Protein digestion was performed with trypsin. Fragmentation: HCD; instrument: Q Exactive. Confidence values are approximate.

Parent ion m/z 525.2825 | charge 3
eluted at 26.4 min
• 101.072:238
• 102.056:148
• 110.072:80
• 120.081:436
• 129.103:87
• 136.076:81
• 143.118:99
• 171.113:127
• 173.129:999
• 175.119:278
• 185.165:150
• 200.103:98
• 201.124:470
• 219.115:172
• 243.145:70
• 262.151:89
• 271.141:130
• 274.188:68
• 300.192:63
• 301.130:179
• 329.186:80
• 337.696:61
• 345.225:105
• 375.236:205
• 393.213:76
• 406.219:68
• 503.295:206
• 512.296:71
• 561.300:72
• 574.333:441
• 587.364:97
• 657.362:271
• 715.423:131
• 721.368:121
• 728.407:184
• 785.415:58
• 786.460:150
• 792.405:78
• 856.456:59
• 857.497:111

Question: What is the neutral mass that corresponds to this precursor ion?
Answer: 1572.826 Da, which is the difference m/z − 1.00728 multiplied by 3.

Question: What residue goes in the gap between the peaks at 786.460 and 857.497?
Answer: The distance between the peaks is 71.037, which fits the residue mass of alanine (A), 71.037.

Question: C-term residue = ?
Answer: The residue is arginine (R).

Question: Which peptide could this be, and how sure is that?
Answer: TVVAGSSDAAQK[GG]AVR
Certainty: 99%
Next best: none found

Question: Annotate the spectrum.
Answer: 101.072 [Q immonium] | 173.129 [a2+] | 175.119 [y1+] | 201.124 [b2+] | 271.141 [internal-AAQ] | 274.188 [y2+] | 300.192 [b3+] | 345.225 [y3+] | 587.364 [y4+] | 715.423 [y5+] | 786.460 [y6+] | 857.497 [y7+]

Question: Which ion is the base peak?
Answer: What appears at m/z 173.129 is a2+, namely the first 2 residues (TV), charge 1+, minus CO.